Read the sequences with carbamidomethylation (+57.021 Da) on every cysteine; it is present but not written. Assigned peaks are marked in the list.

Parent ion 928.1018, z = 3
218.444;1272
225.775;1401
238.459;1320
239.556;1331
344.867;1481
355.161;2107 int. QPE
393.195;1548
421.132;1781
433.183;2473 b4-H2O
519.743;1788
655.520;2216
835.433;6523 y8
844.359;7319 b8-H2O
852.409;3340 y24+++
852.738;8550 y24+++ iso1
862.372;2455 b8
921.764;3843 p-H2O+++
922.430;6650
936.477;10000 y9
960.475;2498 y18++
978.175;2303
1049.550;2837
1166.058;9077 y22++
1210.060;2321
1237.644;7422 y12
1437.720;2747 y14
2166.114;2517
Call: EPHSPADQPEQQAESTLTSAETRGSK with an M+1 precursor
Conf.: 0.90
Modified residues: none
Formula: C113H181N35O47
Calculated monoisotopic mass: 2780.2849 Da
Bond coverage: 7 of 25
From protein: Zinc finger protein 106 (ZNF106, Q9H2Y7)
Location: 1325-1350
Taxon: Homo sapiens

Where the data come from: The sample under study is from Homo sapiens. Sample conditions: strain: U2OS; treatment: hydroxyurea; time: 24 h; extract: His10-SUMO-2 conjugate purification (denaturing). Enzyme used for proteolysis: trypsin. Which fragmentation method? HCD.